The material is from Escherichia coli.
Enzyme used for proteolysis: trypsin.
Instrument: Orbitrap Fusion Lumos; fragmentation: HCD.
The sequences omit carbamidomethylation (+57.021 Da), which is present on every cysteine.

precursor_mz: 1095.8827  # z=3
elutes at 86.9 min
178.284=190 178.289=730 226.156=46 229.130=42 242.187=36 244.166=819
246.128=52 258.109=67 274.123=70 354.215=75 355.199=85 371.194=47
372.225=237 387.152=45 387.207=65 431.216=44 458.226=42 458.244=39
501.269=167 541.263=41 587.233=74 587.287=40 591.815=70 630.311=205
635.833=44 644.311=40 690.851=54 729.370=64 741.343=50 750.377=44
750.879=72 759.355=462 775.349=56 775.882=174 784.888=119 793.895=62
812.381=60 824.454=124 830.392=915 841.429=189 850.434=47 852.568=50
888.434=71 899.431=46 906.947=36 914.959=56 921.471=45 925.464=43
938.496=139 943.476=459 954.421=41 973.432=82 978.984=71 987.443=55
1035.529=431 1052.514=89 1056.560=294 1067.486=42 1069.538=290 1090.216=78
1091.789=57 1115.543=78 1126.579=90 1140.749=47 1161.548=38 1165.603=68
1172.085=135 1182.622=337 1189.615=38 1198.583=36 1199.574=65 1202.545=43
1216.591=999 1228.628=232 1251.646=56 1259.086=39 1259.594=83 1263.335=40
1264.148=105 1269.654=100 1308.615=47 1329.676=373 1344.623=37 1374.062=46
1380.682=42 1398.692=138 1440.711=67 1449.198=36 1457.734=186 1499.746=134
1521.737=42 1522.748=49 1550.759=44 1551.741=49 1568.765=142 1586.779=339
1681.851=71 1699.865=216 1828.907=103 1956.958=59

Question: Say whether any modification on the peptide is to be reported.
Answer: Modifications to report: none.

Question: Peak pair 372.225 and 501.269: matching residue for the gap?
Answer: The interval measures 129.044 and matches glutamate (E), residue mass 129.043.

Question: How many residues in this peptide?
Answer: Length: 29 residues.

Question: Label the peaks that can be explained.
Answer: {"y(2)-H2O+": 226.156, "y(2)+": 244.166, "internal IC-CO": 246.128, "internal EQ": 258.109, "internal IC": 274.123, "y(3)-H2O+": 354.215, "y(3)-NH3+": 355.199, "internal IEQ": 371.194, "y(3)+": 372.225, "internal EEQ": 387.152, "internal ICL": 387.207, "internal LSET": 431.216, "internal SIEQ": 458.226, "internal CLIA": 458.244, "y(4)+": 501.269, "internal PTDNL": 541.263, "y(5)+": 630.311, "y(12)++": 729.370, "y(6)-H2O+": 741.343, "y(6)+": 759.355, "y(13)-H2O++": 784.888, "y(13)++": 793.895, "y(7)-H2O+": 812.381, "b(8)+": 824.454, "y(7)+": 830.392, "y(14)-H2O++": 841.429, "y(14)++": 850.434, "b(9)-NH3+": 921.471, "y(8)-H2O+": 925.464, "b(9)+": 938.496, "y(8)+": 943.476, "y(18)++": 1052.514, "y(9)+": 1056.560, "b(10)+": 1069.538, "prec-NH3+++": 1090.216, "b(11)-NH3+": 1165.603, "b(11)+": 1182.622, "y(10)-H2O+": 1198.583, "y(10)-NH3+": 1199.574, "y(10)+": 1216.591, "b(12)-H2O+": 1251.646, "b(12)+": 1269.654, "y(11)+": 1329.676, "b(13)-H2O+": 1380.682, "b(13)+": 1398.692, "y(12)-NH3+": 1440.711, "y(12)+": 1457.734, "b(14)+": 1499.746, "b(15)-H2O+": 1568.765, "b(15)+": 1586.779, "b(16)-H2O+": 1681.851, "b(16)+": 1699.865, "b(17)+": 1828.907, "b(18)+": 1956.958}

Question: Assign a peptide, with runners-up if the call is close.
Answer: {"LGLPTDNLNMLSETSIEQICLIAEEEQPK": "99%"}

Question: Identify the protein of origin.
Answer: DNA repair protein RadA (radA, P24554), residues 144 to 172.

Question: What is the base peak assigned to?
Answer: The annotation at m/z 1216.591 is y(10)+, which stands for the last 10 residues (CLIAEEEQPK), charge 1+.

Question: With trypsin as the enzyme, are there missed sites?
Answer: Count: 0.